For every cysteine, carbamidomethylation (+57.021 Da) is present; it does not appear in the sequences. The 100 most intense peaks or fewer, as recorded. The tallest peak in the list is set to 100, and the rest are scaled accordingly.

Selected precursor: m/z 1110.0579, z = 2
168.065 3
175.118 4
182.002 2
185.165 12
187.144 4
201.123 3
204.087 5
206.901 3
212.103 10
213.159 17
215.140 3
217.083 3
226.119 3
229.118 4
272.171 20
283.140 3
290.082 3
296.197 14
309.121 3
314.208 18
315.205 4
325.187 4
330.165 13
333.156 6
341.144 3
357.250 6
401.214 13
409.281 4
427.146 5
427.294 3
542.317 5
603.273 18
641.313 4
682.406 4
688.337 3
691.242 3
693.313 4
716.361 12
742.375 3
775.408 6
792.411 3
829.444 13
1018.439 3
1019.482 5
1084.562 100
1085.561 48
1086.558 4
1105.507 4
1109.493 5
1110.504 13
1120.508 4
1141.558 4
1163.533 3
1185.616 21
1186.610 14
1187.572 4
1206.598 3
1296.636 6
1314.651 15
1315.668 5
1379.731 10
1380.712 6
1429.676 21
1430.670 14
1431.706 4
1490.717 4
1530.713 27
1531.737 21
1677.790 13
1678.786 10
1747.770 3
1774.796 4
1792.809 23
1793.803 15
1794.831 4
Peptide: LVTIDFTDETPGTLLSDEPR
Chance of being right: 99%
Mods: none
Elemental formula: C97H155N23O36
Intensity explained: 73%
Cleavages seen: 15 of 19
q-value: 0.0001
Source protein: Uncharacterized protein (GL50803_0060562, A0A644F4A6)
Residues whose order the peaks leave open: L1-V2, P11-T13, S16-D17
Annotation:
175.118	y1+
185.165	a2+
187.144	TI-CO internal
201.123	VT internal
213.159	b2+
215.140	TI internal
217.083	TD internal
229.118	ID internal
272.171	y2+
296.197	b3-H2O+
314.208	b3+
330.165	TID internal
401.214	y3+
409.281	b4-H2O+
427.294	b4+
542.317	b5+
603.273	y5+
716.361	y6+
829.444	y7+
1084.562	y10+
1085.561	y10+ M+1
1086.558	y10+ M+2
1185.616	y11+
1186.610	y11+ M+1
1296.636	y12-H2O+
1314.651	y12+
1429.676	y13+
1430.670	y13+ M+1
1530.713	y14+
1677.790	y15+
1678.786	y15+ M+1
1774.796	y16-H2O+
1792.809	y16+
1793.803	y16+ M+1

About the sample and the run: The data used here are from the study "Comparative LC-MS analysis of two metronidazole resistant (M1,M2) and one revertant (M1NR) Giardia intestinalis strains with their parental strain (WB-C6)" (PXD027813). organism=Giardia lamblia ATCC 50803. Experimental condition: material: trophozoite cells; medium: TYI-S-33; strain: WB-C6; genotype: parental, metronidazole sensitive. Enzymatic digestion was performed using trypsin. Peptides were fragmented with HCD and the spectra were recorded on Q Exactive Plus.